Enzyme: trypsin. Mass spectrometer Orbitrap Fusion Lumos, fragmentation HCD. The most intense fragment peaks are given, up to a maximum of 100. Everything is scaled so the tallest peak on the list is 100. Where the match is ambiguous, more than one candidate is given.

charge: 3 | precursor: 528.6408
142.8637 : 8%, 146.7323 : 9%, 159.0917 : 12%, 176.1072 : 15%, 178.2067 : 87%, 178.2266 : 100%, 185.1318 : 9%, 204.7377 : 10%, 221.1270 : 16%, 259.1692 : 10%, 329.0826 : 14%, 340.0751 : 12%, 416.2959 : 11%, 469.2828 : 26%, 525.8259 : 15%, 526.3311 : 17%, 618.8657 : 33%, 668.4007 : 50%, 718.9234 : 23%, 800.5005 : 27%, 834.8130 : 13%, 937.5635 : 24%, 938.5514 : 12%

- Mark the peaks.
  m/z 416.2959: y3 +KLR
m/z 800.5005: y7
m/z 937.5635: y8 +H
m/z 469.2828: y8^2
m/z 525.8259: y9^2 +L
m/z 618.8657: y10^2 +W
m/z 668.4007: y11^2 +V
m/z 718.9234: y12^2 +T
m/z 221.1270: a2
m/z 159.0917: imm(W)
m/z 526.3311: y9^2 iso1

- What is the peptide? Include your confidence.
  1) FTVWLHGVLDKLR - 0.99

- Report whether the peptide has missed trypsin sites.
  No cut occurred after K11, so the count is 1.

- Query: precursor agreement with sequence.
  Theoretical m/z 528.6401; mass error +1.4 ppm.